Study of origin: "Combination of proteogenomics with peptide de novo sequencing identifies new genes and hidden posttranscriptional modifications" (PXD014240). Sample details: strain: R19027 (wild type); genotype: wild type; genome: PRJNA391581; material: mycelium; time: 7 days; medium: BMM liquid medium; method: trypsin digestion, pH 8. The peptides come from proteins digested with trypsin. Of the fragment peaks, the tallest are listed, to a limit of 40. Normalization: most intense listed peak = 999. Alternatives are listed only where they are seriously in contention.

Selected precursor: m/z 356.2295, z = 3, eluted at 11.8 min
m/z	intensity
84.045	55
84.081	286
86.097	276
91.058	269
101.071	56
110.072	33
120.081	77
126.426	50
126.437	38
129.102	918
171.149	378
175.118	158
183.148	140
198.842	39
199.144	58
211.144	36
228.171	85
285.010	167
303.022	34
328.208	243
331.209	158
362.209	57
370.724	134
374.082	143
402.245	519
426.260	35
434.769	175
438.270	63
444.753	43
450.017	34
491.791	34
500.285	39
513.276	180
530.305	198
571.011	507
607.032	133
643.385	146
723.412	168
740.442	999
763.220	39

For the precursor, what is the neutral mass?
1065.667 Da, which is the difference m/z − 1.00728 multiplied by 3.

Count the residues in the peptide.
10 residues.

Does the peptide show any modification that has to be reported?
Modifications to report: none.

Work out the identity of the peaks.
m/z 175.118: y1 +R
m/z 331.209: y3 +GV
m/z 402.245: y4 +A
m/z 530.305: y5 +Q
m/z 643.385: y6 +L
m/z 740.442: y7 +P
m/z 370.724: y7(2+)
m/z 434.769: y8(2+) +K
m/z 199.144: b2 +VV
m/z 513.276: y5-NH3
m/z 723.412: y7-NH3
m/z 362.209: y7-NH3(2+)
m/z 426.260: y8-NH3(2+)
m/z 438.270: b9-NH3(2+)
m/z 171.149: a2
m/z 183.148: internal PL-CO
m/z 211.144: internal PL
m/z 228.171: internal VK
m/z 84.045: imm Q-NH3
m/z 84.081: imm K-NH3
m/z 86.097: imm L/I
m/z 101.071: imm Q

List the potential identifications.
{"VVKPLQAGVR": 0.99}

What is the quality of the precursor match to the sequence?
Referenced to the computed m/z of 356.2292, the error is +0.8 ppm.

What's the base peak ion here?
m/z 740.442 is labelled y7, which refers to the last 7 residues (PLQAGVR), charge 1+.